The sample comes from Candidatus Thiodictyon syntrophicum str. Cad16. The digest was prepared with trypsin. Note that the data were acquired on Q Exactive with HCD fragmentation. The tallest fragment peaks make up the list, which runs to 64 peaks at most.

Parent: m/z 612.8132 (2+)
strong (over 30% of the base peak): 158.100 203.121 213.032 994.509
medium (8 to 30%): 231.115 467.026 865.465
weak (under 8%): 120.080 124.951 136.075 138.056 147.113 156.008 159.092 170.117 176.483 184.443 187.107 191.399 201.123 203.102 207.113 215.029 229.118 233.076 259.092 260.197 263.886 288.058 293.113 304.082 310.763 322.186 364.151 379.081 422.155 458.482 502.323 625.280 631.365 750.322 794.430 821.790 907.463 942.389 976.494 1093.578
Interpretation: MVEAYEELLK, probability 0.99
Formula: C55H89N11O18S; Calculated monoisotopic mass: 1223.6108 Da; Bond coverage: 8 of 9; Protein: Zinc ribbon-containing protein (THSYN_22035, A0A2K8UCT9); Organism: Candidatus Thiodictyon; Neutral mass: 1223.612 Da; Order not shown by the fragments: E7-L8
Explained peaks: 147.11: y1 +K, 260.20: y2 +L, 502.32: y4 +EL, 631.37: y5 +E, 794.43: y6 +Y, 865.47: y7 +A, 994.51: y8 +E, 1093.58: y9 +V, 231.12: b2 +MV, 976.49: y8-H2O, 203.12: a2, 201.12: int VE-CO, 229.12: int VE, 259.09: int EE, 293.11: int YE, 364.15: int EAY, 422.16: int YEE, 136.08: imm Y